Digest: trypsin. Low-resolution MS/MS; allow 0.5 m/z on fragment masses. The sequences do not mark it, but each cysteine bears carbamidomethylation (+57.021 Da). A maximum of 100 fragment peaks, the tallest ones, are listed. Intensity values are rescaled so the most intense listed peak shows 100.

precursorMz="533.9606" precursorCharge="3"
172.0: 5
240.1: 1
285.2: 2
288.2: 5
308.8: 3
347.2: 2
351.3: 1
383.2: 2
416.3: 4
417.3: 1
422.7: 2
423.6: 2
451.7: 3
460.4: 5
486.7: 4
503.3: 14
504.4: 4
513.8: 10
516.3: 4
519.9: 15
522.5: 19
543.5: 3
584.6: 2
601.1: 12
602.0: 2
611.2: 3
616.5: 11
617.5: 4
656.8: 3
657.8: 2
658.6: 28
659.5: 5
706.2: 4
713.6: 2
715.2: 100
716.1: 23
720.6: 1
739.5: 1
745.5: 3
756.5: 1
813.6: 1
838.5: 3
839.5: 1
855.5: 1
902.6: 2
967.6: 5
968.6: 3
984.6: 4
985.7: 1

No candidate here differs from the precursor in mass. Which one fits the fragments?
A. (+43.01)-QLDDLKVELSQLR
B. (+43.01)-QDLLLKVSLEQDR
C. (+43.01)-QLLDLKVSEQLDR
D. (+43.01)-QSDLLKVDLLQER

Option A: (+43.01)-QLDDLKVELSQLR.

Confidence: 85%
Interpreted peaks:
172.0  b1
285.2  b2
288.2  y2
308.8  y5^2
383.2  b3-NH3
416.3  y3
417.3  y3 isotope
503.3  y4
504.4  y4 isotope
543.5  y9^2
601.1  y10^2
611.2  b5-NH3
616.5  y5
617.5  y5 isotope
656.8  b11^2
658.6  y11^2
715.2  y12^2
745.5  y6
756.5  b6
838.5  b7-NH3
839.5  b7-NH3 isotope
855.5  b7
984.6  b8
985.7  b8 isotope